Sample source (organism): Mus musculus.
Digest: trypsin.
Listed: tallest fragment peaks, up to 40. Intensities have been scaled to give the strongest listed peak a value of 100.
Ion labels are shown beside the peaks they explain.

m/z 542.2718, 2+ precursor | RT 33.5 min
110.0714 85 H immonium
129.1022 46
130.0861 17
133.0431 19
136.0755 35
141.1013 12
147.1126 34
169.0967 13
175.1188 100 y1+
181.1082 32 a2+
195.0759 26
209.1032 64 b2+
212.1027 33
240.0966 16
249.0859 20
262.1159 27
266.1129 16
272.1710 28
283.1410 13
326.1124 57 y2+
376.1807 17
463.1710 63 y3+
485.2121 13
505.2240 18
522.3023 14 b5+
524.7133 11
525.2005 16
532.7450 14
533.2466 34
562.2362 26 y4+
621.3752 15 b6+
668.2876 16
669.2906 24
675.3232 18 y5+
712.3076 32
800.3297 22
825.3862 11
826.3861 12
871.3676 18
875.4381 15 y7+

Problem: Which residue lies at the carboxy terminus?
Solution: Arginine (R).

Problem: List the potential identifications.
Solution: HASILVHC[Trioxidation]R, probability 0.90

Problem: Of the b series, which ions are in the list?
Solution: b2, b5 and b6.

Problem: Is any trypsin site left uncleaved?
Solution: None present.

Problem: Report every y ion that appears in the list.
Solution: y1, y2, y3, y4, y5 and y7.

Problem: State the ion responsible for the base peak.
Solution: The m/z 175.1188 peak is y1+, meaning the last residue (R), charge 1+.